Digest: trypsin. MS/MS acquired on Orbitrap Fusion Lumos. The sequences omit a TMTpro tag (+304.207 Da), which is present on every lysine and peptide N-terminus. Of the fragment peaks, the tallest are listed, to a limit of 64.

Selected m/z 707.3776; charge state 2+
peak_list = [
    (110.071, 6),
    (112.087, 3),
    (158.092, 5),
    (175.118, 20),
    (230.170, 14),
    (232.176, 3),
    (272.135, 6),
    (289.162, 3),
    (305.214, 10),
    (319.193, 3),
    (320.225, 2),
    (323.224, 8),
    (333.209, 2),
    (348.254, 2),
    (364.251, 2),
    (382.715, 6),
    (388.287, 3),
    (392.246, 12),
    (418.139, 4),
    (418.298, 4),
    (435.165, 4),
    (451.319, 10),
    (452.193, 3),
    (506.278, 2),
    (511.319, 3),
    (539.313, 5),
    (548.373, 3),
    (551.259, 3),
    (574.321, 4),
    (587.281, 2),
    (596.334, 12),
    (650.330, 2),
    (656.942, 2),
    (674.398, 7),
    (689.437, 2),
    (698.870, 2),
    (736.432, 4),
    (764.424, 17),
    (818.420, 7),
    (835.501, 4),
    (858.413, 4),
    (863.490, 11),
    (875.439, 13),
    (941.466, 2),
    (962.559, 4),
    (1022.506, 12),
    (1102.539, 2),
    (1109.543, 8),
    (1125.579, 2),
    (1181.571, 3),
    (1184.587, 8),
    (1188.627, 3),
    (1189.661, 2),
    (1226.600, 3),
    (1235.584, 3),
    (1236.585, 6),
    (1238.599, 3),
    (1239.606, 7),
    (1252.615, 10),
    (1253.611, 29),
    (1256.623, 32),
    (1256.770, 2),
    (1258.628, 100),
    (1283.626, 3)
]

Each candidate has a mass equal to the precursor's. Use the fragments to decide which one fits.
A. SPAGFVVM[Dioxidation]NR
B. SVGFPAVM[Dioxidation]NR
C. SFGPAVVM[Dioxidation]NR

Answer: C

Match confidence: 0.90
Annotated peaks:
- 175.118: y1
- 289.162: y2
- 452.193: y3
- 551.259: y4
- 650.330: y5
- 818.420: y7
- 875.439: y8
- 1022.506: y9
- 392.246: b1
- 539.313: b2
- 596.334: b3
- 764.424: b5
- 863.490: b6
- 962.559: b7
- 1125.579: b8
- 158.092: y1-NH3
- 272.135: y2-NH3
- 435.165: y3-NH3
- 858.413: y8-NH3
- 364.251: a1
- 511.319: a2
- 736.432: a5
- 835.501: a6
- 698.870: prec-NH3++
- 112.087: Imm-R-NH3
- 305.214: tag ion